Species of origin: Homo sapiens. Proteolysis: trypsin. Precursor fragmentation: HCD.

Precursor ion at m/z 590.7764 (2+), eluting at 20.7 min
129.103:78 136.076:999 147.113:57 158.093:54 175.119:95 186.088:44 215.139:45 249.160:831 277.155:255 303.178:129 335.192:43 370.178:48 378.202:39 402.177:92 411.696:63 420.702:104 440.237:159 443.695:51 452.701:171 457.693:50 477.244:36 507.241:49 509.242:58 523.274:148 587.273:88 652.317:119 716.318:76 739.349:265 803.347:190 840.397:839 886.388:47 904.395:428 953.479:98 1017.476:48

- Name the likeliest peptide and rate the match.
  #1 YLTSEM[+15.9949]HGAR 99%

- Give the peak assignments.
  136.08 → imm Y
158.09 → y1-NH3+
175.12 → y1+
215.14 → LT internal
249.16 → a2+
277.16 → b2+
303.18 → y3+
370.18 → y7-CH4SO++
378.20 → b3+
402.18 → y7++
420.70 → y8-CH4SO++
440.24 → y4+
443.70 → y8-H2O++
452.70 → y8++
477.24 → y9-CH4SO++
509.24 → y9++
523.27 → y5-CH4SO+
587.27 → y5+
652.32 → y6-CH4SO+
716.32 → y6+
739.35 → y7-CH4SO+
803.35 → y7+
840.40 → y8-CH4SO+
886.39 → y8-H2O+
904.40 → y8+
953.48 → y9-CH4SO+
1017.48 → y9+

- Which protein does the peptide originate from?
  von Willebrand factor (VWF, P04275), residues 1780 to 1789.